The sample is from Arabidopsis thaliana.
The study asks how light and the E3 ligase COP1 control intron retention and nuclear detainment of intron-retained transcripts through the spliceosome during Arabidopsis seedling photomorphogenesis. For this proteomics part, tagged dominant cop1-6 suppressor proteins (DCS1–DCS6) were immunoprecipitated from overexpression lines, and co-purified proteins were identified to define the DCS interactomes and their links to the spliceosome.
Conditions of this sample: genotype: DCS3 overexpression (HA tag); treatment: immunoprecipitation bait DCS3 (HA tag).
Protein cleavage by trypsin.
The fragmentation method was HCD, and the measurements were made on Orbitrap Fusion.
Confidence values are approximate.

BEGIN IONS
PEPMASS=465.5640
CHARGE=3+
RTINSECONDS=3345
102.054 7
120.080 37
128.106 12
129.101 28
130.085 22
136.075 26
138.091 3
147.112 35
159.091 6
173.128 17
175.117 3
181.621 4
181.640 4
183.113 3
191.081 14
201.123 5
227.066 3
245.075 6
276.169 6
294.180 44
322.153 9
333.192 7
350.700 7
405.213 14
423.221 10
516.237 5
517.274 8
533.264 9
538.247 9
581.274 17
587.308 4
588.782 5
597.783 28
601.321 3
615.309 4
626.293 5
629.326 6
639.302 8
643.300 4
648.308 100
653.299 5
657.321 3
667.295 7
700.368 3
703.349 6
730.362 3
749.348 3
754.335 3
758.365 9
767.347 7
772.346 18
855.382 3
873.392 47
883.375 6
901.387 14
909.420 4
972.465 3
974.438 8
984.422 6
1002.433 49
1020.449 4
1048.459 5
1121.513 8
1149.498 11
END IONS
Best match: VTERELEDEFK
Assignment confidence: high
Other contenders: none
Mods: none; Elemental formula: C60H95N15O23; Theoretical neutral mass: 1393.6725 Da; Mass error: -1.7 ppm; Cleavages seen: 10 of 10; Observed mass: 1393.670 Da
Marked peaks:
147.112 y1
294.180 y2
423.221 y3
538.247 y4
667.295 y5
909.420 y7
533.264 y8++
597.783 y9++
648.308 y10++
201.123 b2
615.309 b5
972.465 b8
129.101 y1-H2O
130.085 y1-NH3
276.169 y2-H2O
405.213 y3-H2O
588.782 y9-H2O++
639.302 y10-H2O++
183.113 b2-H2O
173.128 a2
227.066 int(ED-H2O)
245.075 int(ED)
516.237 int(TERE)
102.054 imm(E)
120.080 imm(F)